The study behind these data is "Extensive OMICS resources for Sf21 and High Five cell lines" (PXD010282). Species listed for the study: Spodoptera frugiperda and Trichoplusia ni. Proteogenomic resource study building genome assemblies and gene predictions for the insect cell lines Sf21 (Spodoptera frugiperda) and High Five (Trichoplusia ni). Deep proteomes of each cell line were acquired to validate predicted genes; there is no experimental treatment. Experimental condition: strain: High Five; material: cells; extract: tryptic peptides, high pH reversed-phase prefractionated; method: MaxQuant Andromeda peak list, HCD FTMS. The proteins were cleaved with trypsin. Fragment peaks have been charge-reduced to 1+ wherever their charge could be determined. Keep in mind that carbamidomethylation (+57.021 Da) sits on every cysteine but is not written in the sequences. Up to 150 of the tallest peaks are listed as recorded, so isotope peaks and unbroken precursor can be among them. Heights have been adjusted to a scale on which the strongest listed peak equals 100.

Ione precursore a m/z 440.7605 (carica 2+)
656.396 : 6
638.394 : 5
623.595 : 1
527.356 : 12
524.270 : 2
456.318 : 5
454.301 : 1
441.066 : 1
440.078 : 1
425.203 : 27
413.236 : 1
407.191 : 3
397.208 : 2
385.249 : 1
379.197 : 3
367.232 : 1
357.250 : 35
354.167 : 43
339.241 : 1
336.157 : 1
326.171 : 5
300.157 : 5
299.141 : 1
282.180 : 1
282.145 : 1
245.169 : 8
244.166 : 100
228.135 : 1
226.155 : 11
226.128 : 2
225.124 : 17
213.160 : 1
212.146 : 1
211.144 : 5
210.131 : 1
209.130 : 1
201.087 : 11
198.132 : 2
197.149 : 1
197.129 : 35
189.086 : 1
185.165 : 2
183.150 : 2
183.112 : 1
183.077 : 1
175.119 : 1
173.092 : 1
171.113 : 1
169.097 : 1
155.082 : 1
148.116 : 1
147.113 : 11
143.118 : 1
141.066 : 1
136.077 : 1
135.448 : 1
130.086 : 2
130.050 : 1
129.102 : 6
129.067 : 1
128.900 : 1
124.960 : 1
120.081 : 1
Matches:
1. (pyro)-ELEAVIPK, 0.75
Labelled peaks: 147.113 -> y1 | 244.166 -> y2 | 357.250 -> y3 | 456.318 -> y4 | 527.356 -> y5 | 656.396 -> y6 | 385.249 -> y7++ | 225.124 -> b2 | 354.167 -> b3 | 425.203 -> b4 | 524.270 -> b5 | 129.102 -> y1-H2O | 130.086 -> y1-NH3 | 226.155 -> y2-H2O | 339.241 -> y3-H2O | 638.394 -> y6-H2O | 336.157 -> b3-H2O | 407.191 -> b4-H2O | 197.129 -> a2 | 326.171 -> a3 | 397.208 -> a4 | 143.118 -> internal AV-CO | 171.113 -> internal AV | 173.092 -> internal EA-CO | 183.077 -> internal EA-H2O | 183.150 -> internal IP-CO | 185.165 -> internal VI-CO | 201.087 -> internal EA | 211.144 -> internal IP | 213.160 -> internal VI | 282.145 -> internal EAV-H2O | 300.157 -> internal EAV | 148.116 -> y1 isotope | 198.132 -> a2 isotope | 212.146 -> internal IP isotope | 226.128 -> b2 isotope | 245.169 -> y2 isotope